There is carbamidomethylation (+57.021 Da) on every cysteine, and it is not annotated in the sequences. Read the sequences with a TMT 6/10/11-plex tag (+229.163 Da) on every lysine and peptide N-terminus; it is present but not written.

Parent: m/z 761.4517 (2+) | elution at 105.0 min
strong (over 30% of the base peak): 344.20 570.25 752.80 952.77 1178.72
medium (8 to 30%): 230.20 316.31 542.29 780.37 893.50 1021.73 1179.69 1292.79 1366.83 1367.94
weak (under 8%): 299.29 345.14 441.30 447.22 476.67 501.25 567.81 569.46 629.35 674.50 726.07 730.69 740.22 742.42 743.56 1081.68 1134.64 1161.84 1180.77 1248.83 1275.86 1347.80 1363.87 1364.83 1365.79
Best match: NPEPLLQLNVR (confident, 99%)
Modified residues: only the fixed ones
Molecular formula: C65[13C]4H117N18[15N]O19
Calculated monoisotopic mass: 1520.8878 Da
Error: +0.7 ppm
Intensity explained: 78%
Bonds covered: 9 of 10
Precursor neutral mass: 1520.889 Da
What each peak is:
  1178.72 y10
  952.77 y8
  344.20 b1
  570.25 b3
  752.80 precursor-H2O²⁺
  1179.69 y10 isotope
  780.37 b5
  893.50 b6
  1021.73 b7
  316.31 a1
  542.29 a3
  629.35 y5
  1248.83 b9
  1347.80 b10
  1134.64 b8
  742.42 y6
  1081.68 y9
  441.30 b2
  501.25 y4
  743.56 y6 isotope

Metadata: Organism(s): Paratrimastix pyriformis. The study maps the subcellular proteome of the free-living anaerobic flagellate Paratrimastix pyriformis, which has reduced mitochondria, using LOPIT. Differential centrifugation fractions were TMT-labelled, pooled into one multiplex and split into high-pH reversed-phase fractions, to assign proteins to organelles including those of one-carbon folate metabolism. Experimental condition: material: cells; tmt channels: differential centrifugation subcellular fractions (LOPIT). The protease used was trypsin. Data were collected with CID fragmentation on Orbitrap Fusion. The fragment scans are low resolution (about ±0.5 m/z).